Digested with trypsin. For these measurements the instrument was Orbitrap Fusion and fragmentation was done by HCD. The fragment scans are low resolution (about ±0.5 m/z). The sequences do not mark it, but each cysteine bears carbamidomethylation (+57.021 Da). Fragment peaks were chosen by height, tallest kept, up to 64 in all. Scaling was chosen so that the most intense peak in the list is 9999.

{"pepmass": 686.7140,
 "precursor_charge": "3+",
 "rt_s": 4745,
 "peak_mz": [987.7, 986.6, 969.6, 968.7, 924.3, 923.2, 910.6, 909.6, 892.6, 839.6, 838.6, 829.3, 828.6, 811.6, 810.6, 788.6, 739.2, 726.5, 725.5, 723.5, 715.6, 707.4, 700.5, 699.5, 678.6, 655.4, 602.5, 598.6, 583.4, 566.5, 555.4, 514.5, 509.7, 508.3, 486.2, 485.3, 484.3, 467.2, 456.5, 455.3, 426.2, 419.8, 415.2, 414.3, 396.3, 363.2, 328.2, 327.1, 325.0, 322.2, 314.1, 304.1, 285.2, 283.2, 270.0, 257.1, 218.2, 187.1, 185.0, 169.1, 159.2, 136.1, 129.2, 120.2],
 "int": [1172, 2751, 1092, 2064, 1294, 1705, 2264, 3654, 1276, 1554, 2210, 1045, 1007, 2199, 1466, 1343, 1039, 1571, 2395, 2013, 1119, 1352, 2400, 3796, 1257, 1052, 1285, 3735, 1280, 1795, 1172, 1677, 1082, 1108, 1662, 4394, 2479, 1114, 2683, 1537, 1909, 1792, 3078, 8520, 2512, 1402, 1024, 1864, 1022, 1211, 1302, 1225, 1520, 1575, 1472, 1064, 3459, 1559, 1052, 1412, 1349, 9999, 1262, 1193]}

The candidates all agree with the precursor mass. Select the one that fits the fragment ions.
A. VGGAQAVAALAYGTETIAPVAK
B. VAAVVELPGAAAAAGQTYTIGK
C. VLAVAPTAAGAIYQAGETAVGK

Option A, VGGAQAVAALAYGTETIAPVAK.

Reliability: near certain, 99%
Assignments:
129.2 a2 or y1-H2O
136.1 immonium Y
159.2 y3++
218.2 y2
285.2 b4
396.3 b5-NH3 or y4-H2O
414.3 y4
415.2 y4 isotope
455.3 b11++
484.3 b6
485.3 y5
486.2 y5 isotope
555.4 a7
583.4 b7
598.6 y6
699.5 y7
725.5 b9
810.6 y8-H2O or a10
828.6 y8
909.6 b11
910.6 b11 isotope
923.2 y19++
986.6 y10
987.7 y10 isotope